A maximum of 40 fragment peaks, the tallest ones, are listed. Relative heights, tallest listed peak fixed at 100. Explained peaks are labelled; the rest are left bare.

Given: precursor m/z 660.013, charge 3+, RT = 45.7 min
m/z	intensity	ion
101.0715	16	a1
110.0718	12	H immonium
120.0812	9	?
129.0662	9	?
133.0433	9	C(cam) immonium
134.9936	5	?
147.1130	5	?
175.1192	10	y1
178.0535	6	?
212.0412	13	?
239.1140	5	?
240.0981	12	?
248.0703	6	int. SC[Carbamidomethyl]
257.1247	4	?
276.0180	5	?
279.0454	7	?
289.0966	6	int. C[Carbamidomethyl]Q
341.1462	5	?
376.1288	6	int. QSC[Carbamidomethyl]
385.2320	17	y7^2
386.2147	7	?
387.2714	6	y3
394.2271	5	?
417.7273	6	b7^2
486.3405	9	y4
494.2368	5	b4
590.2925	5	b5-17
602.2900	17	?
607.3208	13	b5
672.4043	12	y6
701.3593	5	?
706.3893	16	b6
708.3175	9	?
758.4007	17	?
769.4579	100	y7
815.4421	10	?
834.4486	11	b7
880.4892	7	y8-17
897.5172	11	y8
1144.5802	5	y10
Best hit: QIHDIVQSC[Carbamidomethyl]QPGEVVIR, firm, 99%
Mods: carbamidomethylation on C9
Chemical formula: C84H140N26O27S
Theoretical neutral mass: 1977.0102 Da
Share of listed intensity explained: 65%
Backbone bonds with an ion: 10 of 16
Measured neutral mass: 1977.017 Da
Order taken from the database: Q1-D4, S8-C9, G12-E13, V15-I16

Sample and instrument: Material from Homo sapiens was analysed. Sample conditions: strain: U2OS; material: cells; method: Q Exactive HF. The protease here was trypsin. The data were collected using HCD fragmentation.